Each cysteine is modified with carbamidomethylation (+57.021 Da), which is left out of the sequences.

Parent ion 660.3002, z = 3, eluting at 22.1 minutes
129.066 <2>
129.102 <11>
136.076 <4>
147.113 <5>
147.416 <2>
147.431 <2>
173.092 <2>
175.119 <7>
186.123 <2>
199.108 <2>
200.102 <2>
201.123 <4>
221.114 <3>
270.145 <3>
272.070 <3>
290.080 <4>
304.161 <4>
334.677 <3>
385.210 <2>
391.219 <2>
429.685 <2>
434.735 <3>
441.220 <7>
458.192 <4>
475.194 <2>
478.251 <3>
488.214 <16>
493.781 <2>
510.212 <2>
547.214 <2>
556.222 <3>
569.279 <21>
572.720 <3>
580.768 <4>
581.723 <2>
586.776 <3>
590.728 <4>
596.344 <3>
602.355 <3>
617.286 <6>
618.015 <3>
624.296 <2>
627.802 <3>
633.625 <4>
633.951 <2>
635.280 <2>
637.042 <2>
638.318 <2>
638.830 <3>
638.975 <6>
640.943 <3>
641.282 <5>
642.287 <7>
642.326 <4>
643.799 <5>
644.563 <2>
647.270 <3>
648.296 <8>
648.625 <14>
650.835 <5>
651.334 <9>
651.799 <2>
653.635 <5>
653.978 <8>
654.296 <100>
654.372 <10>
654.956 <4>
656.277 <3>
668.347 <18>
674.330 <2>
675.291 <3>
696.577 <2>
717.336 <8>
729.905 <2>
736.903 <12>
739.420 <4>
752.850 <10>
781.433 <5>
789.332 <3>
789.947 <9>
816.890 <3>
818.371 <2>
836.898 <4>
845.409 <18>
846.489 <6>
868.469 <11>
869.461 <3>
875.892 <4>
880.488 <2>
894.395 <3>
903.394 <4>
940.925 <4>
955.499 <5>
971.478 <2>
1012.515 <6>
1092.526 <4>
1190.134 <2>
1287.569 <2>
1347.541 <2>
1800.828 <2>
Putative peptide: ECGKAFNCGSSLVQHER (confidence 0.99)
Molecular formula: C80H127N27O28S2; Error: +0.1 ppm; Matched intensity: 52%; Bonds covered: 15 of 16; Precursor neutral mass: 1977.879 Da; Order taken from the database: G3-K4
Peak identities:
mz,ion
175.119,y1
304.161,y2
441.220,y3
221.114,y3++
569.279,y4
668.347,y5
334.677,y5++
781.433,y6
391.219,y6++
868.469,y7
434.735,y7++
955.499,y8
478.251,y8++
1012.515,y9
586.776,y10++
643.799,y11++
717.336,y12++
752.850,y13++
845.409,y15++
617.286,y16+++
290.080,b2
475.194,b4
556.222,b10++
656.277,b12++
635.280,y11-NH3++
836.898,y15-NH3++
272.070,b2-H2O
675.291,b6-H2O
789.332,b7-H2O
547.214,b10-H2O++
590.728,b11-H2O++
647.270,b12-H2O++
654.296,p-H2O+++
186.123,internal GK
201.123,internal SL

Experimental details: Fragmentation was done with HCD. Sample: chemically synthesised peptides.